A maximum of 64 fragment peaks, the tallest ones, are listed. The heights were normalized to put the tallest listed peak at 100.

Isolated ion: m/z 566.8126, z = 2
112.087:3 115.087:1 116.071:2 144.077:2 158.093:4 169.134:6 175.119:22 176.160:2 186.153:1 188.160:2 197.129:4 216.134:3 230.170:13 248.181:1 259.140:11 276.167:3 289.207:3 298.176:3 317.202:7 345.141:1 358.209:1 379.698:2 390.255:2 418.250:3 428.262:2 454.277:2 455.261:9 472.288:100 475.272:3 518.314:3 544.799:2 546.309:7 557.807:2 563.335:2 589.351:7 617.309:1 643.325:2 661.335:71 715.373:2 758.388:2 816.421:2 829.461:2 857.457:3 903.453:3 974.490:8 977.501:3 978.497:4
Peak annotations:
imm R-NH3: 112.087
y1-NH3: 158.093
y1: 175.119
cleaved tag: 230.170
a1: 289.207
internal-SLP: 298.176
b1: 317.202
internal-TQD: 345.141
a2: 390.255
b2: 418.250
y4-H2O: 454.277
y4-NH3: 455.261
y4: 472.288
a3: 518.314
b3: 546.309
p-H2O^2: 557.807
b4-H2O: 643.325
b4: 661.335
y6: 715.373
y7: 816.421
Peptide matches:
1) [TMT6plex]-STQDSLPR [95%]
Modifications: a TMT 6/10/11-plex tag on the N-terminus
Molecular formula: C44[13C]4H82N13[15N]O17
Monoisotopic mass: 1131.6087 Da
Matched intensity: 75%
Bonds covered: 5 of 7
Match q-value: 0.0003
From protein: Putative uncharacterized protein FLJ32790 (Q96M66)
Neutral mass: 1131.611 Da

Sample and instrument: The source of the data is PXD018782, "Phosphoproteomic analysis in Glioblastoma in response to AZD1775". The biological material was derived from Homo sapiens. The peptides come from proteins digested with trypsin. Ion dissociation was performed by HCD.